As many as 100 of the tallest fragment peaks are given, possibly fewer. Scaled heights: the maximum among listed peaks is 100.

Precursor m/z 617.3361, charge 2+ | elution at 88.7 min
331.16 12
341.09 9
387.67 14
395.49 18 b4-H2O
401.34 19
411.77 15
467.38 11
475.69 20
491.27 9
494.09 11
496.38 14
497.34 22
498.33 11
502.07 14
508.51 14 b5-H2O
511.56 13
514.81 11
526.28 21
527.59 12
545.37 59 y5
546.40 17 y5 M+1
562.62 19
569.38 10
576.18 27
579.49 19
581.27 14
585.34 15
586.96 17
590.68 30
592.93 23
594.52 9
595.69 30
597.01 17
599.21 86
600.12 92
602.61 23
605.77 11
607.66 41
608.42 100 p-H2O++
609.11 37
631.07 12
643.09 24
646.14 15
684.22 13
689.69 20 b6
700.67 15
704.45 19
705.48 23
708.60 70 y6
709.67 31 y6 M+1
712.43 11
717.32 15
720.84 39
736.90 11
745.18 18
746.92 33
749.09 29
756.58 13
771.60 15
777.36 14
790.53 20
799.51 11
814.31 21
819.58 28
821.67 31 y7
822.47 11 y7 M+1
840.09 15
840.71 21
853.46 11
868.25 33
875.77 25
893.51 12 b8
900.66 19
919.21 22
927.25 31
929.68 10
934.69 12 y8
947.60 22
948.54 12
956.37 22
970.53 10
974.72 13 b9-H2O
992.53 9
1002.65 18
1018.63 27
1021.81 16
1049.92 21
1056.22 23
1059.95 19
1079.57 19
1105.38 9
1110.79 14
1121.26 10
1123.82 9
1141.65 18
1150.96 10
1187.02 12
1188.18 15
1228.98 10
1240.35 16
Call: ALDLLYGM[Oxidation]VSK[Label:13C(6)15N(2)], probability 99%
Modified residues: oxidation on M8 and a heavy SILAC label on K11
Molecular formula: C49[13C]6H92N10[15N]2O17S
Monoisotopic mass: 1232.6566 Da
Error: +0.8 ppm
Bonds covered: 5 of 10
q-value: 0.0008
Protein: AP-3 complex subunit delta-1 (Ap3d1, O54774)
Protein positions: 360-370
Organism: Mus musculus
Stretches of unproven order: A1-D3, G7-M8, V9-K11

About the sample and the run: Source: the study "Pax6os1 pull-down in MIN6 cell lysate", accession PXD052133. Sample origin: Mus musculus. The digest was prepared with trypsin. Spectra from Orbitrap Fusion, fragmentation method CID. Low-resolution MS/MS; allow 0.5 m/z on fragment masses.